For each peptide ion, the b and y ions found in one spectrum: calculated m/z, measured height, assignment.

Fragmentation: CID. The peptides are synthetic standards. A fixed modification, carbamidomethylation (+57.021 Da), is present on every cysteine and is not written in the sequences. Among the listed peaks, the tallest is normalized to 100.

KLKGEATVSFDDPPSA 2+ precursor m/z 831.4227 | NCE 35
(242.186 1) [b2]|(274.140 7) [y3]|(370.281 1) [b3]
(371.193 66) [y4]|(414.253 1) [b8++]|(427.303 1) [b4]
(486.219 8) [y5]|(531.303 2) [b10++]|(556.345 3) [b5]
(601.246 1) [y6]|(627.382 5) [b6]|(646.330 2) [b12++]
(694.856 2) [b13++]|(728.430 6) [b7]|(743.383 5) [b14++]
(748.315 2) [y7]|(767.375 5) [y15++]|(786.899 18) [b15++]
(835.347 1) [y8]|(914.531 3) [b9]|(934.415 2) [y9]
(1035.463 1) [y10]|(1061.599 3) [b10]|(1106.500 1) [y11]
(1176.626 17) [b11]|(1235.543 1) [y12]|(1291.653 100) [b12]
(1292.564 51) [y13]|(1388.706 3) [b13]|(1420.659 1) [y14]
(1485.758 1) [b14]|(1533.743 1) [y15]

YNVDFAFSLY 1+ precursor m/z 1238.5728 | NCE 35
(377.182 1) [b3]|(492.209 2) [b4]|(529.266 2) [y4]
(600.303 2) [y5]|(639.277 3) [b5]|(710.314 9) [b6]
(747.371 2) [y6]|(857.383 27) [b7]|(862.398 1) [y7]
(944.415 24) [b8]|(961.467 1) [y8]|(1057.499 100) [b9]
(1075.510 2) [y9]

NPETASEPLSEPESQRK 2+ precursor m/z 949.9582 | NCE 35
(303.214 1) [y2]|(341.146 2) [b3]|(431.272 1) [y3]
(442.193 2) [b4]|(513.230 4) [b5]|(518.305 7) [y4]
(537.283 1) [y9++]|(585.809 2) [y10++]|(600.262 3) [b6]
(647.347 1) [y5]|(650.331 1) [y11++]|(729.305 9) [b7]
(729.365 9) [y13++]|(744.400 47) [y6]|(779.889 16) [y14++]
(826.358 2) [b8]|(844.410 23) [y15++]|(873.442 10) [y7]
(876.905 2) [b16++]|(892.937 21) [y16++]|(939.442 2) [b9]
(960.474 12) [y8]|(1026.474 2) [b10]|(1073.559 3) [y9]
(1155.516 8) [b11]|(1170.611 100) [y10]|(1252.569 1) [b12]
(1299.654 12) [y11]|(1381.612 2) [b13]|(1386.686 20) [y12]
(1457.723 11) [y13]|(1468.644 1) [b14]|(1558.771 9) [y14]
(1596.702 1) [b15]|(1687.813 1) [y15]|(1752.803 1) [b16]
(1784.866 1) [y16]

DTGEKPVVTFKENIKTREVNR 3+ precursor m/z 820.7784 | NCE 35
(259.140 1) [y4++]|(266.124 1) [b5++]|(274.103 1) [b3]
(289.162 1) [y2]|(337.191 1) [y5++]|(364.185 1) [b7++]
(388.230 1) [y3]|(403.146 2) [b4]|(464.243 1) [b9++]
(508.304 1) [y8++]|(517.273 1) [y4]|(531.241 1) [b5]
(565.325 4) [y9++]|(628.294 1) [b6]|(629.847 1) [y10++]
(666.346 1) [b12++]|(673.374 3) [y5]|(693.894 1) [y11++]
(723.367 1) [b13++]|(727.362 1) [b7]|(767.428 2) [y12++]
(774.422 1) [y6]|(826.430 1) [b8]|(843.957 1) [b15++]
(867.487 4) [y14++]|(894.481 2) [b16++]|(917.021 3) [y15++]
(927.478 1) [b9]|(965.547 100) [y16++]|(972.531 1) [b17++]
(1015.601 1) [y8]|(1029.595 10) [y17++]|(1037.052 2) [b18++]
(1074.547 1) [b10]|(1086.587 1) [b19++]|(1094.116 2) [y18++]
(1122.627 7) [y19++]|(1129.644 1) [y9]|(1143.608 4) [b20++]
(1202.642 1) [b11]|(1258.686 1) [y10]|(1331.684 1) [b12]
(1386.781 1) [y11]|(1445.727 1) [b13]|(1558.811 1) [b14]
(1686.906 1) [b15]|(1733.966 1) [y14]

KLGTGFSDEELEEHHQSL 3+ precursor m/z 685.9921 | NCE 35
(219.134 1) [y2]|(229.142 1) [b5++]|(242.186 2) [b2]
(299.208 1) [b3]|(302.676 1) [b6++]|(311.159 2) [y5++]
(347.193 2) [y3]|(375.680 1) [y6++]|(400.255 1) [b4]
(440.201 2) [y7++]|(457.277 1) [b5]|(468.227 1) [b9++]
(484.251 8) [y4]|(496.743 9) [y8++]|(532.748 3) [b10++]
(561.265 7) [y9++]|(589.290 1) [b11++]|(604.345 13) [b6]
(621.310 13) [y5]|(625.786 10) [y10++]|(653.812 3) [b12++]
(691.377 2) [b7]|(718.333 1) [b13++]|(726.815 4) [y12++]
(750.353 8) [y6]|(786.862 11) [b14++]|(800.350 4) [y13++]
(806.404 11) [b8]|(828.860 15) [y14++]|(855.392 45) [b15++]
(879.384 23) [y15++]|(879.396 23) [y7]|(907.895 87) [y16++]
(919.421 23) [b16++]|(935.447 8) [b9]|(962.937 8) [b17++]
(964.437 100) [y17++]|(992.480 7) [y8]|(1064.490 16) [b10]
(1121.522 2) [y9]|(1177.573 3) [b11]|(1250.565 2) [y10]
(1306.616 3) [b12]|(1365.592 1) [y11]|(1435.659 3) [b13]
(1452.624 1) [y12]|(1572.718 1) [b14]|(1599.692 1) [y13]
(1656.714 1) [y14]|(1709.777 1) [b15]

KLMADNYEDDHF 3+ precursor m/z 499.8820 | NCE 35
(152.076 1) [y2++]|(166.086 2) [y1]|(187.117 1) [b3++]
(222.636 1) [b4++]|(242.186 4) [b2]|(267.103 2) [y4++]
(280.149 1) [b5++]|(303.145 2) [y2]|(331.624 10) [y5++]
(337.171 4) [b6++]|(373.227 15) [b3]|(413.156 30) [y6++]
(418.172 7) [y3]|(444.264 10) [b4]|(470.178 9) [y7++]
(483.223 38) [b8++]|(533.199 100) [y4]|(540.737 4) [b9++]
(559.291 10) [b5]|(563.210 10) [y9++]|(628.730 3) [y10++]
(662.242 96) [y5]|(666.780 8) [b11++]|(673.334 45) [b6]
(685.272 2) [y11++]|(825.305 8) [y6]|(836.397 16) [b7]
(939.348 1) [y7]|(965.440 1) [b8]|(1054.375 1) [y8]
(1080.467 1) [b9]|(1125.412 1) [y9]|(1195.494 1) [b10]

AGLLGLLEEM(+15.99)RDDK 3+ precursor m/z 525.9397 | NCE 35
(147.113 1) [y1]|(189.087 1) [y3++]|(242.150 18) [b3]
(262.140 3) [y2]|(267.138 1) [y4++]|(340.655 1) [y5++]
(355.234 14) [b4]|(377.167 1) [y3]|(405.177 1) [y6++]
(412.255 4) [b5]|(469.698 7) [y7++]|(526.240 1) [y8++]
(533.268 1) [y4]|(582.782 7) [y9++]|(600.326 1) [b11++]
(611.293 90) [y10++]|(638.424 3) [b7]|(657.840 5) [b12++]
(667.835 100) [y11++]|(680.303 1) [y5]|(715.353 2) [b13++]
(724.377 30) [y12++]|(752.887 23) [y13++]|(767.466 1) [b8]
(809.346 1) [y6]|(896.509 1) [b9]|(938.388 1) [y7]
(1043.544 1) [b10]|(1164.557 1) [y9]

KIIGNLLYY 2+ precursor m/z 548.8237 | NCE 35
(182.081 31) [y1]|(242.186 3) [b2]|(320.213 1) [b6++]
(345.145 67) [y2]|(355.270 12) [b3]|(376.755 3) [b7++]
(412.292 2) [b4]|(458.229 32) [y3]|(458.287 32) [b8++]
(526.335 14) [b5]|(571.313 9) [y4]|(639.419 13) [b6]
(685.356 1) [y5]|(742.377 12) [y6]|(752.503 90) [b7]
(855.461 9) [y7]|(915.566 100) [b8]|(968.545 1) [y8]

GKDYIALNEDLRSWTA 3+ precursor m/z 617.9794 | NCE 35
(186.124 1) [b2]|(191.103 6) [y2]|(289.153 1) [b5++]
(301.151 1) [b3]|(310.661 1) [y5++]|(367.203 3) [y6++]
(377.182 2) [y3]|(381.213 4) [b7++]|(438.235 3) [b8++]
(464.214 5) [y4]|(489.238 6) [y8++]|(502.756 13) [b9++]
(546.259 18) [y9++]|(560.269 17) [b10++]|(577.298 4) [b5]
(602.801 14) [y10++]|(620.315 1) [y5]|(638.320 1) [y11++]
(648.335 9) [b6]|(694.862 33) [y12++]|(733.399 7) [y6]
(738.378 17) [b13++]|(761.419 11) [b7]|(776.394 3) [y13++]
(831.418 100) [b14++]|(833.907 8) [y14++]|(848.426 10) [y7]
(875.462 4) [b8]|(881.942 63) [b15++]|(897.955 1) [y15++]
(977.469 3) [y8]|(1004.505 1) [b9]|(1091.512 2) [y9]
(1119.532 2) [b10]|(1204.596 1) [y10]|(1232.616 1) [b11]
(1388.717 1) [y12]